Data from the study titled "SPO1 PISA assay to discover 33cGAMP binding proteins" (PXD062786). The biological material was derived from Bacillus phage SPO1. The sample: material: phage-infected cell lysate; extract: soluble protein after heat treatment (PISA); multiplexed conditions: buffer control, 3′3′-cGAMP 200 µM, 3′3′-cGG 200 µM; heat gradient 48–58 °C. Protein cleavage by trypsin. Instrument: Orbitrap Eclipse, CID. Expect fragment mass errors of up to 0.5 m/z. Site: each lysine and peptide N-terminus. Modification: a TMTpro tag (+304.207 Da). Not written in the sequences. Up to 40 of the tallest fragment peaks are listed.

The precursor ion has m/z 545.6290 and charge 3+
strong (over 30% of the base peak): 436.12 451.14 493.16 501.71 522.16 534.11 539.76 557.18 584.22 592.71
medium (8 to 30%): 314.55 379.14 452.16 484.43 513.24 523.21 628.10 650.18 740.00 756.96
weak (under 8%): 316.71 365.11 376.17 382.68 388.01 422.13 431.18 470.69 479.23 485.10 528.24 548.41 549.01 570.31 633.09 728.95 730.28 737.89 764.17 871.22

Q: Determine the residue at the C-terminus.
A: Lysine (K)

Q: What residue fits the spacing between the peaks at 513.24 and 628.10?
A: The spacing of 114.86 matches aspartate (D), whose residue mass is 115.03.

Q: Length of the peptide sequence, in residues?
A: 9 residues in total.

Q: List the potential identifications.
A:
- AHDENNQAK (confident, 99%)

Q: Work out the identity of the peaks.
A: 314.55 -> b3²⁺; 376.17 -> b1; 379.14 -> b4²⁺; 382.68 -> y4²⁺; 436.12 -> b5²⁺; 451.14 -> y1; 452.16 -> y1 iso1; 484.43 -> b6-H2O²⁺ or b6-NH3²⁺; 485.10 -> a2; 493.16 -> b6²⁺; 513.24 -> b2; 522.16 -> y2; 523.21 -> y2 iso1; 539.76 -> prec-H2O³⁺; 557.18 -> b7²⁺; 592.71 -> b8²⁺; 628.10 -> b3; 650.18 -> y3; 764.17 -> y4; 871.22 -> b5

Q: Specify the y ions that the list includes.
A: y1, y2, y3 and y4.

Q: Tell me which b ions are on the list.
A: b1, b2, b3, b4, b5, b6, b7 and b8.